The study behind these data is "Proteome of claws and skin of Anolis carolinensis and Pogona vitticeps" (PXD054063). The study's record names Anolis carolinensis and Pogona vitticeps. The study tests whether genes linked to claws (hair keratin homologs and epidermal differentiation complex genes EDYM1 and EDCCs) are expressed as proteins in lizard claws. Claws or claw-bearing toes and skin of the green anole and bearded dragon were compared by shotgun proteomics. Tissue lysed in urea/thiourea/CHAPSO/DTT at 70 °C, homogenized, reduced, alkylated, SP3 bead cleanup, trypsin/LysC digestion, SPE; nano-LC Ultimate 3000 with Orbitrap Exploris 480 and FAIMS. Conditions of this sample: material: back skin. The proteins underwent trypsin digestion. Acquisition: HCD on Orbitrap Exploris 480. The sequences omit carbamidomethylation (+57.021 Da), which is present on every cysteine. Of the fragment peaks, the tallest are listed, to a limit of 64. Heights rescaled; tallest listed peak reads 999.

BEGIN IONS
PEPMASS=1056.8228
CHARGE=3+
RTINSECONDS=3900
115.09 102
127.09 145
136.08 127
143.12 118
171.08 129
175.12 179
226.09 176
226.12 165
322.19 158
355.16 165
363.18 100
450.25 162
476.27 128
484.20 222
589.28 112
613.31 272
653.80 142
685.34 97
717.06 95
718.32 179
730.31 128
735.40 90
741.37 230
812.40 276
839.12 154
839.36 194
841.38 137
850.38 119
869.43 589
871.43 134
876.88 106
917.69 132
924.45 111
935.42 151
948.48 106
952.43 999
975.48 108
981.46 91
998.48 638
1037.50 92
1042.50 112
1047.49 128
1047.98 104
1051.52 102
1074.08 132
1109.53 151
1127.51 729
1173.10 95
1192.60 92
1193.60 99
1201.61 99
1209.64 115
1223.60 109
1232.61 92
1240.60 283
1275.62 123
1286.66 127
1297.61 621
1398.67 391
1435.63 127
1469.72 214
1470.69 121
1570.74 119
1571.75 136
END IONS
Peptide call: CNTTPHQIPQEEYTATGLEEGAQYQFR (0.99)
Molecular formula: C136H202N38O48S | Theoretical neutral mass: 3167.4254 Da | Precursor error: +6.7 ppm | Bond coverage: 19 of 26 | Protein match: Titin (TTN, A0ABM5EUM0) | Taxon: Pogona vitticeps
Fragment annotation: 952.43 (b(8)+) | 1127.51 (y(9)+) | 998.48 (y(8)+) | 1297.61 (y(11)+) | 869.43 (y(7)+) | 1398.67 (y(12)+) | 1240.60 (y(10)+) | 812.40 (y(6)+) | 613.31 (y(4)+) | 741.37 (y(5)+) | 484.20 (int(PQEE)) | 1469.72 (y(13)+) | 839.36 (b(7)+) | 718.32 (b(12)++) | 175.12 (y(1)+) | 355.16 (int(PQE)) | 226.12 (int(PQ)) | 450.25 (y(3)+) | 322.19 (y(2)+) | 935.42 (b(8)-NH3+) | 653.80 (b(11)++) | 841.38 (b(14)-H2O++) | 1571.75 (y(14)+ iso1) | 476.27 (int(PHQI)) | 136.08 (Y immonium) | 1435.63 (b(12)+) | 850.38 (b(14)++) | 1570.74 (y(14)+) | 589.28 (b(10)++) | 876.88 (b(15)-H2O++) | 363.18 (int(PHQ))